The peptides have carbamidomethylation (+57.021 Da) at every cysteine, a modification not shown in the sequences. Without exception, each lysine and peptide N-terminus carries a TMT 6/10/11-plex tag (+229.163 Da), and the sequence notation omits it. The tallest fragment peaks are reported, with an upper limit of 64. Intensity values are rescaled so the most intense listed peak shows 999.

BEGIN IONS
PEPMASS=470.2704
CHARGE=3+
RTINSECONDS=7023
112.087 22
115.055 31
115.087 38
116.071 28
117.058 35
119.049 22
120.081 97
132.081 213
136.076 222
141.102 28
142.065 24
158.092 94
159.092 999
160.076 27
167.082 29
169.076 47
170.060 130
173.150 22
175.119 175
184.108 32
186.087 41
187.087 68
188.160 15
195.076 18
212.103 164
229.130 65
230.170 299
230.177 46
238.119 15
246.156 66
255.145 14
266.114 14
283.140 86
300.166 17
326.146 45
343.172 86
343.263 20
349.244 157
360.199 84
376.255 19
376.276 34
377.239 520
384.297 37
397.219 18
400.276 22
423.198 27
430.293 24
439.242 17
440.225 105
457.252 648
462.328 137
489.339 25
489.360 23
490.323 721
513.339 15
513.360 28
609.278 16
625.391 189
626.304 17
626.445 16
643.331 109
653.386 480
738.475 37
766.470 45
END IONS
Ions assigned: y1 = 175.119; y2 = 246.156; y3 = 360.199; y4 = 457.252; y4++ = 229.130; y5 = 643.331; b1 = 377.239; b2 = 490.323; b3 = 653.386; b4 = 766.470; y1-NH3 = 158.092; y3-NH3 = 343.172; y4-H2O = 439.242; y4-NH3 = 440.225; y5-NH3 = 626.304; a1 = 349.244; a2 = 462.328; a3 = 625.391; a4 = 738.475; int. PN-CO = 184.108; int. NA = 186.087; int. PN = 212.103; int. PNA = 283.140; imm R-NH3 = 112.087; imm F = 120.081; imm Y = 136.076; imm W = 159.092; whole tag = 230.170
Peptide: FLYIWPNAR
How sure: 0.99
Other candidates: n/a
Error: +2.0 ppm | Share of listed intensity explained: 82% | Protein match: Methylcrotonoyl-CoA carboxylase beta chain, mitochondrial (MCCC2, Q9HCC0) | Organism: Homo sapiens | Precursor neutral mass: 1407.789 Da

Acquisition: Origin (species): Homo sapiens. Digestion was done with trypsin. Instrument: Q Exactive HF (fragmentation by HCD).